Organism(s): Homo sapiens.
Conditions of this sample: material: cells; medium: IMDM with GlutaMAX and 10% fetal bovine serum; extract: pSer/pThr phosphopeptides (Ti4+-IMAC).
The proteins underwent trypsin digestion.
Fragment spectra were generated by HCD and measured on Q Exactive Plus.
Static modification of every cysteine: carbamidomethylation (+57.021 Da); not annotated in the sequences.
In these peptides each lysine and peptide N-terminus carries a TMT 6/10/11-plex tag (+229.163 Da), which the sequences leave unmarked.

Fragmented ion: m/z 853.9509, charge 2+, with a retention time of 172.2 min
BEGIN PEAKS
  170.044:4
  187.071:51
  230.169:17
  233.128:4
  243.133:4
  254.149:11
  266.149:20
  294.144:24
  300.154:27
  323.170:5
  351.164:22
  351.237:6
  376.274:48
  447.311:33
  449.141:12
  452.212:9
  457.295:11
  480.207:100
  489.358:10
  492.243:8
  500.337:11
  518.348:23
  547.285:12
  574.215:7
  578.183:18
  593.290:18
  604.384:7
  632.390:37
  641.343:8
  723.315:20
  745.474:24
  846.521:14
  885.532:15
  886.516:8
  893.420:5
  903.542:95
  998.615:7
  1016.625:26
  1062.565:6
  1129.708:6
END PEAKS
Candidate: S(ph)LT(ph)LGIPM(ox)LK (confidence 0.80); alternatively S(ph)T(ph)LLGIPM(ox)LK (confidence 0.15)
Two adjacent residues could be the other way round.
Ions assigned under the best match: [(903.542, "y6"), (376.274, "y1"), (1016.625, "y7"), (230.169, "intact tag"), (846.521, "y5"), (489.358, "y2"), (886.516, "y6-NH3")]